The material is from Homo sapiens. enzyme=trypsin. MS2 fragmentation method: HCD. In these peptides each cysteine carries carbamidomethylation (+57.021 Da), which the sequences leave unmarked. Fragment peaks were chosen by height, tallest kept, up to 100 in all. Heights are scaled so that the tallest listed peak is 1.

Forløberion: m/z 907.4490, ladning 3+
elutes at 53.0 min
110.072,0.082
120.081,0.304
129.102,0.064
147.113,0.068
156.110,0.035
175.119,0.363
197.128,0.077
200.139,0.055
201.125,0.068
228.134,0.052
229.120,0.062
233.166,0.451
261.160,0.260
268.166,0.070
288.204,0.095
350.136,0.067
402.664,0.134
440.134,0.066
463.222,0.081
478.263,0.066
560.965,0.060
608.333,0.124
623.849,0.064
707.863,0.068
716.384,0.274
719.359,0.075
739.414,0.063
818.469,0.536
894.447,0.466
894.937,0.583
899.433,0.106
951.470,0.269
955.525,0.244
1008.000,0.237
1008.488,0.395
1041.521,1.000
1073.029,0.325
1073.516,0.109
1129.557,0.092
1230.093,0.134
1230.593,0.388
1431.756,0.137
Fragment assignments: H immonium at 110.072, F immonium at 120.081, y(1)-H2O+ at 129.102, y(1)+ at 147.113, internal-IS at 201.125, internal-DI at 229.120, a(2)+ at 233.166, b(2)+ at 261.160, internal-FSD at 350.136, b(4)+ at 463.222, y(9)++ at 478.263, y(6)+ at 608.333, y(8)+ at 818.469, y(17)++ at 894.447, y(9)+ at 955.525, y(19)++ at 1008.488, y(20)++ at 1073.029, y(21)++ at 1129.557, y(23)++ at 1230.593
Candidate: LFSDIEN[Deamidated]ISEETSAEVHPISLSSSK
Chance of being right: 0.50
Other candidates: LFSDIENISEETSAEVHPISLSSSK selected as M+1 (0.40)
Either deamidation, or the instrument picked a heavier isotope.
Protein: Breast cancer type 2 susceptibility protein (BRCA2, P51587) | Protein's organism: Homo sapiens | Measured neutral mass: 2719.325 Da